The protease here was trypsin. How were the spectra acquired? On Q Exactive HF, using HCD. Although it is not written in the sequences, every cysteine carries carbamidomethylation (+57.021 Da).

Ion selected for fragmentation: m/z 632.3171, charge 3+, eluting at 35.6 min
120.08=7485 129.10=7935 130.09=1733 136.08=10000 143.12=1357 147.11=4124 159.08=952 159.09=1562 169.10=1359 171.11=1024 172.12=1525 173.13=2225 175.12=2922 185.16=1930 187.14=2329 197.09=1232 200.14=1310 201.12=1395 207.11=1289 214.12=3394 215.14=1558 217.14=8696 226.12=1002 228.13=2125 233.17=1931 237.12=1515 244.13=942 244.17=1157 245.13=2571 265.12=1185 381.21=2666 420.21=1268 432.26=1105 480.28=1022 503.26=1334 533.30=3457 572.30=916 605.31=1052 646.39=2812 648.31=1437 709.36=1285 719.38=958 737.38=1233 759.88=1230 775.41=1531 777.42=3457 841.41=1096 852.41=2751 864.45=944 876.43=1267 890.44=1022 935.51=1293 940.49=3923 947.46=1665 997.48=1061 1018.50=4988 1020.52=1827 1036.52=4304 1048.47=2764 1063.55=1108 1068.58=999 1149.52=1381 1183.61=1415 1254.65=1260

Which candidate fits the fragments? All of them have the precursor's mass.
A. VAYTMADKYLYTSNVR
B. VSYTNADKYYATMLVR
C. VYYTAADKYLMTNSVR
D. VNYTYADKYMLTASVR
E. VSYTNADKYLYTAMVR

Result: D, VNYTYADKYMLTASVR. Matches among the b and y ions: 2 for A, 1 for B, 1 for C, 13 for D and 1 for E.

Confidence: 0.99
Matched peaks: y1+ (175.12); y4+ (432.26); y5+ (533.30); y6+ (646.39); y7+ (777.42); y8+ (940.49); y9+ (1068.58); y10+ (1183.61); y11+ (1254.65); y12++ (709.36); y13++ (759.88); y14++ (841.41); b2+ (214.12); b2-NH3+ (197.09); Y immonium (136.08)